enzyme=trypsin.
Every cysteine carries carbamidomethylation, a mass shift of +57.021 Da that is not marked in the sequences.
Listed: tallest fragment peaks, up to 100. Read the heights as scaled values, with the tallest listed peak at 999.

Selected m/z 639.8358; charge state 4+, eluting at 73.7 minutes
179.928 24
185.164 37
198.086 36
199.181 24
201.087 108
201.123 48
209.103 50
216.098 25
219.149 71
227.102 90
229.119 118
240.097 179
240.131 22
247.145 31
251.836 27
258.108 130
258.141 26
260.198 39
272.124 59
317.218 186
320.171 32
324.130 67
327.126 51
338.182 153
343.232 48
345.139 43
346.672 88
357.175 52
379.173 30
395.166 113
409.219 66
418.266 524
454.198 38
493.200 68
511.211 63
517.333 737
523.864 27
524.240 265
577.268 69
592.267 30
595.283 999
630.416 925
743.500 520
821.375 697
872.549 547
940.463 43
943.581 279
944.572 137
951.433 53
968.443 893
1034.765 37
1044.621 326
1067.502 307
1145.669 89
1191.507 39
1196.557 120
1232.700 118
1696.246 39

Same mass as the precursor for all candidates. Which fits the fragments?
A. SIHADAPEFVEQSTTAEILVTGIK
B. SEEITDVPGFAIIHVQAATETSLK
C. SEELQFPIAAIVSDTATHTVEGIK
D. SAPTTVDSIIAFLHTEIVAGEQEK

A fits best.

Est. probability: 0.99
Interpreted peaks: 198.086 internal QS-H2O; 201.087 internal AE; 201.123 b2; 209.103 internal HA; 216.098 internal QS; 219.149 internal FV-CO; 227.102 internal PE; 229.119 internal VE; 240.097 internal EQ-H2O; 247.145 internal FV; 258.108 internal EQ; 260.198 y2; 317.218 y3; 320.171 b3-H2O; 324.130 internal HAD; 327.126 internal EQS-H2O; 338.182 b3; 345.139 internal EQS; 346.672 b7^2; 357.175 internal VEQ; 395.166 internal HADA; 409.219 b4; 418.266 y4; 517.333 y5; 524.240 b5; 577.268 b6-H2O; 595.283 b6; 630.416 y6; 743.500 y7; 821.375 b8; 872.549 y8; 943.581 y9; 968.443 b9; 1044.621 y10; 1067.502 b10; 1145.669 y11; 1196.557 b11; 1232.700 y12